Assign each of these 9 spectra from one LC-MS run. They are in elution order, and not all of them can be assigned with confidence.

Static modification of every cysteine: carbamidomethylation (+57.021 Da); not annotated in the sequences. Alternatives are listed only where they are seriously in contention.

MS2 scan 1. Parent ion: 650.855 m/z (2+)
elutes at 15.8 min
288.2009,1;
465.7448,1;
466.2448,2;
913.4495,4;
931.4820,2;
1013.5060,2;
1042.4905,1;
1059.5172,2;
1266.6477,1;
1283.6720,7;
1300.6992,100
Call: KIEPMREELR
Confidence: strong, 90%
Fragment ions: y2 288.2009, y7++ 465.7448, y8 1059.5172, b8 1013.5060, y7-NH3 913.4495, y8-NH3 1042.4905, parent 1300.6992

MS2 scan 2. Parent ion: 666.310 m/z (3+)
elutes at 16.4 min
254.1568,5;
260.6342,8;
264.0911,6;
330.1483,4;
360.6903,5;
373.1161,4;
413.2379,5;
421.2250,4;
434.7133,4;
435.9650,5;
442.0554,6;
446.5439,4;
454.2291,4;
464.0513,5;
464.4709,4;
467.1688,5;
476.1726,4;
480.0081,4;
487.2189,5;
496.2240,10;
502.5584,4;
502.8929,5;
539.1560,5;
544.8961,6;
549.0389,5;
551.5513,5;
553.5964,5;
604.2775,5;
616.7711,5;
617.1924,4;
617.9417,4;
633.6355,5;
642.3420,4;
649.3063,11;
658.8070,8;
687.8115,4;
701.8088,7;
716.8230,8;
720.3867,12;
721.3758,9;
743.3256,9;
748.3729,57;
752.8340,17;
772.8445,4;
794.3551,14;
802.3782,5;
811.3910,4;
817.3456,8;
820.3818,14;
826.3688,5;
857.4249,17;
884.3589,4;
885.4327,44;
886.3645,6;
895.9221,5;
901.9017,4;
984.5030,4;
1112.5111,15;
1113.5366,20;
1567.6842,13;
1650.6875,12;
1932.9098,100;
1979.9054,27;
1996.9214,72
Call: HERPEVHVECETM[Oxidation]VTK
Confidence: very strong, 99%
Fragment ions: y9 1112.5111, b4++ 260.6342, b5 649.3063, b6 748.3729, b7 885.4327, b8 984.5030, b9 1113.5366, b11++ 701.8088, b13 1650.6875, y7-CH4SO 820.3818, y10-NH3++ 616.7711, b7-NH3++ 434.7133, b12-H2O++ 743.3256, b13-NH3++ 817.3456, parent 1996.9214

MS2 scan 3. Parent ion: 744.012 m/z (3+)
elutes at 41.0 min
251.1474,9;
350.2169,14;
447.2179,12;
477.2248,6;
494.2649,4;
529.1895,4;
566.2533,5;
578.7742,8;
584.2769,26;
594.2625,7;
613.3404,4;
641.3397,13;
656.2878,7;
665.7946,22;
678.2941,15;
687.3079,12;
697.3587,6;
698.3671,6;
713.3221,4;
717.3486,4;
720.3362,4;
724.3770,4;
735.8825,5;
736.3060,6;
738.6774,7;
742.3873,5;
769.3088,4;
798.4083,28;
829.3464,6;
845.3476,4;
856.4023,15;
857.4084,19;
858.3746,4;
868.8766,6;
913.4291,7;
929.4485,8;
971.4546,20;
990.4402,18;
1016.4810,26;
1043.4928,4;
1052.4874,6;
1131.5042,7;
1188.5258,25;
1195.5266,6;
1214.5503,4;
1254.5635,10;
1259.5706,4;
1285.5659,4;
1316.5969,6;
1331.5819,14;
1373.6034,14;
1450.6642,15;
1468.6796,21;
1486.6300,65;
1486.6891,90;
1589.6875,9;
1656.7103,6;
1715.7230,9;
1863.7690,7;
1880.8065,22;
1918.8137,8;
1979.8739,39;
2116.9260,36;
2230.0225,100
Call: LHVSGFTDGGAGDSMTIHDGQK
Confidence: very strong, 99%
Fragment ions: y4 447.2179, y5 584.2769, y6 697.3587, y7 798.4083, y8 929.4485, y9 1016.4810, y10 1131.5042, y10++ 566.2533, y11 1188.5258, y12 1259.5706, y13 1316.5969, y14 1373.6034, y14++ 687.3079, y16 1589.6875, y17++ 868.8766, y19 1880.8065, y20 1979.8739, y20++ 990.4402, y21 2116.9260, b2 251.1474, b3 350.2169, b5 494.2649, b6 641.3397, b7 742.3873, b8 857.4084, b10 971.4546, b13 1214.5503, y14-H2O++ 678.2941, y15-NH3++ 736.3060, y19-NH3 1863.7690, b7-H2O 724.3770, b10-H2O++ 477.2248, a6 613.3404, parent 2230.0225

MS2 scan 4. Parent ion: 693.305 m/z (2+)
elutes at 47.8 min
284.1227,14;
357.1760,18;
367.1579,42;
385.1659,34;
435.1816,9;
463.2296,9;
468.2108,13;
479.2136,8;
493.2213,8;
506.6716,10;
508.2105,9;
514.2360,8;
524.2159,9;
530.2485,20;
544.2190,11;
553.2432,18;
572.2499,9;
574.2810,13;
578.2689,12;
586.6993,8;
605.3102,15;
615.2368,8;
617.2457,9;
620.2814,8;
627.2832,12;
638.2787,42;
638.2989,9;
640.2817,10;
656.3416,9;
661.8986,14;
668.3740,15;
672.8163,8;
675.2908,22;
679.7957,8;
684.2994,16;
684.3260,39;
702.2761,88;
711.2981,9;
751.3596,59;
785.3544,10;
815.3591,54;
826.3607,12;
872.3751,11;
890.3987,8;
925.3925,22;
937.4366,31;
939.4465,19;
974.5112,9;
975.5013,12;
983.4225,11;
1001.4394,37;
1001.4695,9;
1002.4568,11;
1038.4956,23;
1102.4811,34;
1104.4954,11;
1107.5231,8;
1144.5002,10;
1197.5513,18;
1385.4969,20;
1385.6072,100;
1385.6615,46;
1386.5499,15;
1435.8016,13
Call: DPATWLSM[Oxidation]M[Oxidation]SSK
Confidence: very strong, 99%
Fragment ions: y4 468.2108, y5 615.2368, y6 702.2761, y7 815.3591, y8 1001.4394, y9 1102.4811, b3 284.1227, b4 385.1659, b6 684.3260, y6-CH4SO 638.2787, y7-CH4SO 751.3596, y8-CH4SO 937.4366, y8-H2O 983.4225, y10-H2O++ 578.2689, y11-NH3++ 627.2832, b4-H2O 367.1579, b5-H2O 553.2432, a4 357.1760, parent-H2O++ 684.2994, parent 1385.6072

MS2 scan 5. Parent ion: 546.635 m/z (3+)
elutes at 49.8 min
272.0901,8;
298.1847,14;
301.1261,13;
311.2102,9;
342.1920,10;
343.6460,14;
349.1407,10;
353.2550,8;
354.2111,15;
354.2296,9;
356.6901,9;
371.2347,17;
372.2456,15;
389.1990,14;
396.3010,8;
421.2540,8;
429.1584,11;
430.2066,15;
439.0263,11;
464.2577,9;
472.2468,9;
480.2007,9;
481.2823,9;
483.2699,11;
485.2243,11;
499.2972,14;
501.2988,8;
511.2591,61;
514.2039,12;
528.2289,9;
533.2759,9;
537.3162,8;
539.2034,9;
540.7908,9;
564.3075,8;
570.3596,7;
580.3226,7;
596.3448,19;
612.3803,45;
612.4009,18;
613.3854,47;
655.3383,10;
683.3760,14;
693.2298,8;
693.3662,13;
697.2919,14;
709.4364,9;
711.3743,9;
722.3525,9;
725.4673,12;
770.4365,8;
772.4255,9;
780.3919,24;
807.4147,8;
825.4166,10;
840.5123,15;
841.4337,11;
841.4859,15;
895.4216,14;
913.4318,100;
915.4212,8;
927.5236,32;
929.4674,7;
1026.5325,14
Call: RPGAEISSDLLQPVR
Confidence: strong, 90%
Fragment ions: y3 371.2347, y4 499.2972, y5 612.3803, y6 725.4673, y8 927.5236, y8++ 464.2577, b5 511.2591, b7 711.3743, b9 913.4318, y3-NH3 354.2111, y4-H2O 481.2823, y5-NH3++ 298.1847, b7-H2O 693.3662, b8-H2O 780.3919, b9-H2O 895.4216, a7 683.3760

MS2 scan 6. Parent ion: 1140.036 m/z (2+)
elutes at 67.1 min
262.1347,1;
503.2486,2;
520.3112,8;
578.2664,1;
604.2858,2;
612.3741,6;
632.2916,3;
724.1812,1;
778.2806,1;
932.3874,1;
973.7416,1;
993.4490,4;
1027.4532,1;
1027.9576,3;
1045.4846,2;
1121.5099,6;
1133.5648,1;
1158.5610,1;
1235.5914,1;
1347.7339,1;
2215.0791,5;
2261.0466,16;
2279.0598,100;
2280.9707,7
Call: IIM[Oxidation]EEGNEILQGDEGDPYLK
Confidence: strong, 90%
Fragment ions: y4 520.3112, y9 993.4490, y10 1121.5099, b4 503.2486, b5 632.2916, b8 932.3874, b9 1045.4846, b10 1158.5610, b9-H2O 1027.4532, parent 2279.0598

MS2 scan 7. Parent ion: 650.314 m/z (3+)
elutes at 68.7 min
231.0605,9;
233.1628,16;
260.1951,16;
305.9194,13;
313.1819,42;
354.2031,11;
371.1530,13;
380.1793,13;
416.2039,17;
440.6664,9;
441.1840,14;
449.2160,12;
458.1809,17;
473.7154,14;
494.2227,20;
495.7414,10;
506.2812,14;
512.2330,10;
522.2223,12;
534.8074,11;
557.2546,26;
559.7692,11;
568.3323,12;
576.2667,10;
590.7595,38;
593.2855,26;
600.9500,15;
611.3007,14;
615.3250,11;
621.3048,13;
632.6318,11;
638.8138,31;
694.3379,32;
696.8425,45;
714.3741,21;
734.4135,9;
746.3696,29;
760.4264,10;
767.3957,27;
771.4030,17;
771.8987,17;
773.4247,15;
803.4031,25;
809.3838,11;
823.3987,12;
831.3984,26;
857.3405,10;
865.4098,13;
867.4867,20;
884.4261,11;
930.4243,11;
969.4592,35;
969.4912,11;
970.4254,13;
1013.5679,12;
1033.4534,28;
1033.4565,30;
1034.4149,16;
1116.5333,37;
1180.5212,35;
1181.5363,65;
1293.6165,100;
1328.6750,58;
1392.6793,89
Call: DDLNVVLFSDHGM[Oxidation]TELK
Confidence: weak, 50%
Close rivals: DDINVVLFSDHGM[Oxidation]TELK - weak, 50%
These differ only by I and L, which have the same mass.
Fragment ions, assuming the first: y2 260.1951, y6 694.3379, y7 831.3984, y7++ 416.2039, y8++ 473.7154, y9 1033.4565, y10 1180.5212, y10++ 590.7595, y11 1293.6165, y12 1392.6793, y12++ 696.8425, y13++ 746.3696, y14++ 803.4031, b2 231.0605, b4 458.1809, b5 557.2546, y7-CH4SO 767.3957, y9-CH4SO 969.4592, y10-CH4SO 1116.5333, y12-CH4SO 1328.6750, y13-CH4SO++ 714.3741, y14-CH4SO++ 771.4030, y14-CH4SO++ isotope 771.8987

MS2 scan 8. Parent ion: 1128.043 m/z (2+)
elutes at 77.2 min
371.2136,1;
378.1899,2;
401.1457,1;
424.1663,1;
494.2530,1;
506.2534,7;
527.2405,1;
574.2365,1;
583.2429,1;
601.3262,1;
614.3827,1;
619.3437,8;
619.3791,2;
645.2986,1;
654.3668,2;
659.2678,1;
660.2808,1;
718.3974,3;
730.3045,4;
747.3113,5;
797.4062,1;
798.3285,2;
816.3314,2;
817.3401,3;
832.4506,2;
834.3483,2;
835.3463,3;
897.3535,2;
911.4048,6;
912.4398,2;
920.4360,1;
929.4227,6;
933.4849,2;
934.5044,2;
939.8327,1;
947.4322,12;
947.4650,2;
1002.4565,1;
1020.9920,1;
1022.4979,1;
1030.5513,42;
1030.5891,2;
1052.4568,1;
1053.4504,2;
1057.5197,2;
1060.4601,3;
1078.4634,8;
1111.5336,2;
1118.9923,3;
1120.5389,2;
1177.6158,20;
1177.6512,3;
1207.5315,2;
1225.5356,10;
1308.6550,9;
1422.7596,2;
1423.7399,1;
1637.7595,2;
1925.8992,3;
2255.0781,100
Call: GSALSEDSSLMFPTNVIQGSSK
Confidence: very strong, 99%
Fragment ions: y5 506.2534, y6 619.3437, y7 718.3974, y8 832.4506, y9 933.4849, y10 1030.5513, y11 1177.6158, y12 1308.6550, y17++ 920.4360, b7 660.2808, b8 747.3113, b9 834.3483, b10 947.4322, b11 1078.4634, b12 1225.5356, y6-H2O 601.3262, b6-H2O 527.2405, b9-H2O 816.3314, b10-H2O 929.4227, b11-H2O 1060.4601, b12-H2O 1207.5315, parent 2255.0781

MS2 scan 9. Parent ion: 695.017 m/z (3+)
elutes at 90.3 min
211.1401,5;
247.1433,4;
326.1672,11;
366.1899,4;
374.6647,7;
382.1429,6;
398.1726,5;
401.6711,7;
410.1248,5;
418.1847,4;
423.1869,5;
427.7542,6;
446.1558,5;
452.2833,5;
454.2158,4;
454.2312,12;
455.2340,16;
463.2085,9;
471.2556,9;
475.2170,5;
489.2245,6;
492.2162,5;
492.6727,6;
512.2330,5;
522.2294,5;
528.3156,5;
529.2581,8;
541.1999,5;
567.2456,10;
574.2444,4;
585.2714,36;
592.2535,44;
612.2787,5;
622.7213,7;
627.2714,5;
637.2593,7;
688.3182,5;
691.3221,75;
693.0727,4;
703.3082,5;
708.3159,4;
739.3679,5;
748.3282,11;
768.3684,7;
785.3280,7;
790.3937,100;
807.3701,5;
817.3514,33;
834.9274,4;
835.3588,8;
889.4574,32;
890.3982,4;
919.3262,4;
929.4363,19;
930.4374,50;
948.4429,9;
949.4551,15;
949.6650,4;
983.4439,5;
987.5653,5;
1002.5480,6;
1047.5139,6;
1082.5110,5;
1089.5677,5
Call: FVPLDQMYSLVVVEDNSK
Confidence: strong, 90%
Fragment ions: y4 463.2085, y5 592.2535, y6 691.3221, y7 790.3937, y8 889.4574, y9 1002.5480, y10 1089.5677, b2 247.1433, y5-H2O 574.2444, int PLD 326.1672, int MYS 382.1429, int PLDQMY 748.3282

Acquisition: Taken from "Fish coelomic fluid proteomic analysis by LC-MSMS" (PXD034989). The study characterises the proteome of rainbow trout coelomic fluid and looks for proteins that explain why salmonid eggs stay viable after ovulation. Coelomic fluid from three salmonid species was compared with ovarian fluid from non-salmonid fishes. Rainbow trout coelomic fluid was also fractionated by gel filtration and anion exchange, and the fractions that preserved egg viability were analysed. Whole fluids stacked on NuPAGE gel and in-gel trypsin digested; HPLC fractions digested in solution. nanoLC on Aurora C18 column with 120 min (fluids) or 40 min (fractions) gradient, timsTOF Pro PASEF DDA. Digested with trypsin. Spectrometer: timsTOF Pro.